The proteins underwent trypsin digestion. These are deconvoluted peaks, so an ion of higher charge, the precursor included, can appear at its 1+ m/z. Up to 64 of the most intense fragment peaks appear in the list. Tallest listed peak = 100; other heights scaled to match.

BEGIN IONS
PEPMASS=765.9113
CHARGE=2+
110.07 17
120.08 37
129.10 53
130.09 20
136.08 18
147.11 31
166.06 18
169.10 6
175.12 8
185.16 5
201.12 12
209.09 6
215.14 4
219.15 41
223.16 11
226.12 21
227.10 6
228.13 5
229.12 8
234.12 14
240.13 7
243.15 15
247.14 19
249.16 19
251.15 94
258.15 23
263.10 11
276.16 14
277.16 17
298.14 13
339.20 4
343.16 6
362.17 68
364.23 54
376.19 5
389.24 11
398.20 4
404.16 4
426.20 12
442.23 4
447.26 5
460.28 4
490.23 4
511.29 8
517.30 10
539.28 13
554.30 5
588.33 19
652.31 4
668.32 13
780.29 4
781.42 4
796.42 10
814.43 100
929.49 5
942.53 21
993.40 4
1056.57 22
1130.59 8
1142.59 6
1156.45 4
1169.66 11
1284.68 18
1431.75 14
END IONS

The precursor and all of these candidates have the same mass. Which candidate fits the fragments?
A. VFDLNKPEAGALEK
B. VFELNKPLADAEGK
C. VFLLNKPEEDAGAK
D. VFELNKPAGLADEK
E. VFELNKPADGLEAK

Answer: A

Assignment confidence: 0.99
Marked peaks:
147.11,y_1
276.16,y_2
389.24,y_3
460.28,y_4
517.30,y_5
588.33,y_6
942.53,y_9
1056.57,y_10
1169.66,y_11
1284.68,y_12
1431.75,y_13
247.14,b_2
362.17,b_3
1142.59,b_11
129.10,y_1-H2O
130.09,y_1-NH3
258.15,y_2-H2O
796.42,y_8-H2O
219.15,a_2
201.12,int(DL-CO)
209.09,int(PE-H2O)
227.10,int(PE)
228.13,int(LN)
229.12,int(DL)
243.15,int(NK)
263.10,int(FD)
298.14,int(PEA)
343.16,int(DLN)
376.19,int(FDL)
426.20,int(PEAGA)
490.23,int(FDLN)
539.28,int(PEAGAL)
120.08,immonium F